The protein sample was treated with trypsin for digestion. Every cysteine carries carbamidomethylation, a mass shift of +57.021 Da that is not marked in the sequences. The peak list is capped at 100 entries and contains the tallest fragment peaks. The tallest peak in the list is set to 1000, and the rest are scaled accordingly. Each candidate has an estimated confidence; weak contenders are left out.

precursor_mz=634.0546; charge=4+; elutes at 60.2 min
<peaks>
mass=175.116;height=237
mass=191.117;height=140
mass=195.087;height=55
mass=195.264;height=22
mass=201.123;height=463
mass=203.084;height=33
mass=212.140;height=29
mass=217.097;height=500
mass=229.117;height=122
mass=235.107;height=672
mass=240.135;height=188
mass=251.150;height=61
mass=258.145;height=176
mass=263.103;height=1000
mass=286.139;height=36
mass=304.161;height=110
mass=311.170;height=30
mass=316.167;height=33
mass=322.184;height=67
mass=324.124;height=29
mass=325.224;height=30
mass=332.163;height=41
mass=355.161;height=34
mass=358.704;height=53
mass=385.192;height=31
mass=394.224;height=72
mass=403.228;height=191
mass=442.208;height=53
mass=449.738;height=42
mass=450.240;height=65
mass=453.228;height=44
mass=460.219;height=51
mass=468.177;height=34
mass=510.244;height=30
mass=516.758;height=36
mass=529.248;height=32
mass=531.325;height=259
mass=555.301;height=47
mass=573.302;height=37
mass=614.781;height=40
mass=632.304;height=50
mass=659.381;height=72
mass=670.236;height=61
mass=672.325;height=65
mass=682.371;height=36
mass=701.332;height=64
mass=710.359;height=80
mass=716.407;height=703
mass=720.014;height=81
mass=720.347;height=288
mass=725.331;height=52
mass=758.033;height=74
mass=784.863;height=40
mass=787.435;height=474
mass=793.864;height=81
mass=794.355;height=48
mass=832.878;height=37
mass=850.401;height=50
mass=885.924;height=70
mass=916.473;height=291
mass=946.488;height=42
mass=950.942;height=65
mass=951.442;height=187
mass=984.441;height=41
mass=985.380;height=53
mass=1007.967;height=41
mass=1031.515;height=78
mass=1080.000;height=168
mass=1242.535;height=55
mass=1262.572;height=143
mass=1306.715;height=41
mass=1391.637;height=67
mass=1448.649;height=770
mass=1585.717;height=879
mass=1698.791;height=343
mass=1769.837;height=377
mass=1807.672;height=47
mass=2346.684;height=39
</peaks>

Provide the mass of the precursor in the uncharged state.
2532.189 Da = 4 × (m/z − 1.00728).

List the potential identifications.
FDLGSLMALHGESGSDEAGQKVER [0.99]

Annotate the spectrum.
y1 (175.12), int. HG (195.09), int. SL (201.12), int. MA (203.08), int. DL (229.12), a2 (235.11), int. LGS-H2O (240.14), int. LH (251.15), int. LGS (258.15), b2 (263.10), int. DLG (286.14), y2 (304.16), int. LMA (316.17), int. ALH (322.18), int. SLM (332.16), y6++ (358.70), y7++ (394.22), y3 (403.23), y8-H2O++ (449.74), y8-NH3++ (450.24), int. MALH (453.23), y15+++ (529.25), y4 (531.33), y5 (659.38), y6 (716.41), y21+++ (720.01), y15-NH3++ (784.86), y7 (787.44), y8 (916.47), y18++ (950.94), y9 (1031.52), y12 (1262.57), y13 (1391.64), y14 (1448.65), y15 (1585.72), y16 (1698.79), y17 (1769.84)

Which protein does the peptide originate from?
Small ribosomal subunit protein eS1 (RPS1, A0A8S8ZXF1), residues 223 to 246.

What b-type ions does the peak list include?
b2.

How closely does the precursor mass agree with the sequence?
Calc. m/z 634.0551, error -0.9 ppm.